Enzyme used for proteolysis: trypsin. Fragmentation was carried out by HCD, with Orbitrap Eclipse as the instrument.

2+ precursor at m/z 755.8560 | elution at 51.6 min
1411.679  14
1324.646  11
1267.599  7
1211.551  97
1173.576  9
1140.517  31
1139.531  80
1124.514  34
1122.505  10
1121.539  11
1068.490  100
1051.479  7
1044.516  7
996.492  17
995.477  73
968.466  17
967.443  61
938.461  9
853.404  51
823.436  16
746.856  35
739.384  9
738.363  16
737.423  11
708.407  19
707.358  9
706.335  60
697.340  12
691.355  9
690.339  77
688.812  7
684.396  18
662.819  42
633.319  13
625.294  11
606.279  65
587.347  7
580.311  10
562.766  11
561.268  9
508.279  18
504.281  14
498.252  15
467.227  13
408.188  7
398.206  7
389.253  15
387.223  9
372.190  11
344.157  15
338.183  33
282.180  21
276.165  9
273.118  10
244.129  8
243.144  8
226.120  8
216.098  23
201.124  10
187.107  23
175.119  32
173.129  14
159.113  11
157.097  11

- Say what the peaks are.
  m/z 157.097: b2
m/z 175.119: y1
m/z 216.098: internal-SQ
m/z 226.120: b3-H2O
m/z 244.129: b3
m/z 273.118: internal-GSQ
m/z 276.165: y2
m/z 344.157: internal-GSQA
m/z 372.190: b4
m/z 389.253: y3
m/z 504.281: y4
m/z 561.268: y10-H2O++
m/z 625.294: y11-H2O++
m/z 633.319: y5
m/z 690.339: y6
m/z 706.335: y13++
m/z 746.856: precursor-H2O++
m/z 853.404: y7
m/z 967.443: y8
m/z 1051.479: y9-NH3
m/z 1068.490: y9
m/z 1121.539: y10-H2O
m/z 1122.505: y10-NH3
m/z 1139.531: y10
m/z 1267.599: y11

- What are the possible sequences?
  VGSQATNYGEDLTR (prob. 0.99)

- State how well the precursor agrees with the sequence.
  By calculation the m/z is 755.8603, which means an error of -5.6 ppm.

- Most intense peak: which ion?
  mz=1068.490; ion=y9; description=the last 9 residues (TNYGEDLTR), charge 1+

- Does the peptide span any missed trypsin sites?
  No missed cleavages.